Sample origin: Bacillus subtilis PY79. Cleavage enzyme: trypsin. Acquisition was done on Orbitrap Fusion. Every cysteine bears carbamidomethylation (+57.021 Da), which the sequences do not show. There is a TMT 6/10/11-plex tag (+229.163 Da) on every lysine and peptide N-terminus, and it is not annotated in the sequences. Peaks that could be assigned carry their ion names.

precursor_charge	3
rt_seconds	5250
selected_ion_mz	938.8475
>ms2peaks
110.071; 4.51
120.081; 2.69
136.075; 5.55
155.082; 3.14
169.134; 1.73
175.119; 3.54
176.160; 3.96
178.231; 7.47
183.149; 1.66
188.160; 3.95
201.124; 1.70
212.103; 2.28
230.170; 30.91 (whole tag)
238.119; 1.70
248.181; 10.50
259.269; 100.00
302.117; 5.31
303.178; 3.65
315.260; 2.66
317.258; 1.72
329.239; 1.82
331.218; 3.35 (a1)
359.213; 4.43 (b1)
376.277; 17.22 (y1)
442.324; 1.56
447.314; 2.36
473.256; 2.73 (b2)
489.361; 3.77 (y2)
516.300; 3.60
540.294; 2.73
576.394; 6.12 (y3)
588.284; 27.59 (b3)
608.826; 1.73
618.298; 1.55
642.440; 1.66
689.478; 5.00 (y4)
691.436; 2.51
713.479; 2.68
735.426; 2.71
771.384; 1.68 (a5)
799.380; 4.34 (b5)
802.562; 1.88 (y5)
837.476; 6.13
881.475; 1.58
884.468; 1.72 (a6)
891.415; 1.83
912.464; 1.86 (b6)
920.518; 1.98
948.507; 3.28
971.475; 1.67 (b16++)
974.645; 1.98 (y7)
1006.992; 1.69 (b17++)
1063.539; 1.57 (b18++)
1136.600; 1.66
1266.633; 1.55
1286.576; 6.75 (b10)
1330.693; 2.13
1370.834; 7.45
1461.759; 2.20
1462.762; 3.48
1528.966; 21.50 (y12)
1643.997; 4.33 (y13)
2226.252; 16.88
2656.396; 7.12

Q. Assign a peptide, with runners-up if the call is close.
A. ENDPNLSGDDVREGLTAIISIK
Estimated confidence: 99%
Not ruled out: nothing close

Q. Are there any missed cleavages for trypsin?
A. Missed cleavages: 1; C-terminal to R12.

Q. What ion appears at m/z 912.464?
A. The peak at m/z 912.464 is b6: the first 6 residues (ENDPNL), charge 1+.

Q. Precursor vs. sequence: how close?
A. With a calculated m/z of 938.8465, the error comes to +1.1 ppm.